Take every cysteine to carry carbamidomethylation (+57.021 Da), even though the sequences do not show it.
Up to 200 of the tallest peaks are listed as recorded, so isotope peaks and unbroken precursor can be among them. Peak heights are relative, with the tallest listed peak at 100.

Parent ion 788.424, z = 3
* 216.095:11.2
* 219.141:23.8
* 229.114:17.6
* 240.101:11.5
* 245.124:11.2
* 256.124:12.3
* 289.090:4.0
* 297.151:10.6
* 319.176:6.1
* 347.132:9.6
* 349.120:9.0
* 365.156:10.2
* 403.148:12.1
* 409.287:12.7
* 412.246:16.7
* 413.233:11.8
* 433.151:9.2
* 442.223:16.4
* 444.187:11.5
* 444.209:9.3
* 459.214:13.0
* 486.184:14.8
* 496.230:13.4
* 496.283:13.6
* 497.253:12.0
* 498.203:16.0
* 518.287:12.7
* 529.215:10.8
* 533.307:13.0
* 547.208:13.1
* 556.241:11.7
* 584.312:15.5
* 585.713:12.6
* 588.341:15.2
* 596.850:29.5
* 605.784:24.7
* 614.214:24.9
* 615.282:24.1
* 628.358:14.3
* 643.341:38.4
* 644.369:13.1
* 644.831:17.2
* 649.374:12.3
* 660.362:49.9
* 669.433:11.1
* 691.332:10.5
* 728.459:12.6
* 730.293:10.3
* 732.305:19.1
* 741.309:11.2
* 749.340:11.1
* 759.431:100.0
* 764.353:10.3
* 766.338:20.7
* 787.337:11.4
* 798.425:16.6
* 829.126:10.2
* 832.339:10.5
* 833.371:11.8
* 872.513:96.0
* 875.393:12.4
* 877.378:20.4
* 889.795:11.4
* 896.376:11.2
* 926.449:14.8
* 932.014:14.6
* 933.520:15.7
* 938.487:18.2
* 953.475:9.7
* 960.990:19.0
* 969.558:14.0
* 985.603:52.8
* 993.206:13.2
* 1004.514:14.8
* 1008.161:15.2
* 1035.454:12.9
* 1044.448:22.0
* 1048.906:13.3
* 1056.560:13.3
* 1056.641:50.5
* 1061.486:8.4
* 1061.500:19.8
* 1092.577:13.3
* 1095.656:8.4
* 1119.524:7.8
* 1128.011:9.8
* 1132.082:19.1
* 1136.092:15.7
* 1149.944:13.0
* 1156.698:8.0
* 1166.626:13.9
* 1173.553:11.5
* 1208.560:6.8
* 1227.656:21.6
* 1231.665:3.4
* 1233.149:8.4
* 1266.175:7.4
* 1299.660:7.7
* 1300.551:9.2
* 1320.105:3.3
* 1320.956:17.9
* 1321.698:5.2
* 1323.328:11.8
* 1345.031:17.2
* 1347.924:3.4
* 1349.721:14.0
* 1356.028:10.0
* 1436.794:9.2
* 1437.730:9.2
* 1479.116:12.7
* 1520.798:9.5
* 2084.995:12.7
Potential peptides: {"VSQMSSEQLAFVALLVQGNTLK": "very likely"}
Modifications: none; Chemical formula: C104H175N27O33S; Intensity explained: 26%; Bonds covered: 8 of 21; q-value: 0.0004; Protein's organism: Mus musculus; Order not fixed by the main ion series: V1-Q8, L9-A10, Q17-K22
Peak identities: 759.431 [y(7)] | 872.513 [y(8)] | 985.603 [y(9)] | 1056.641 [y(10)] | 660.362 [y(6)] | 643.341 [y(6)-17] | 1044.448 [b(10)-17] | 877.378 [b(8)] | 1061.500 [b(10)] | 297.151 [b(3)-18] | 1208.560 [b(11)]

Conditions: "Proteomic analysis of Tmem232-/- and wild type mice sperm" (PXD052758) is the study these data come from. Biological source: Mus musculus. Sample details: material: sperm from caudal epididymis; time: 8 weeks old; multiplexed genotypes: Tmem232 knockout and wild type. Proteolysis: trypsin. MS instrument: timsTOF Pro. The peak lists were processed by MaxQuant, which moves fragments of known charge to their 1+ m/z.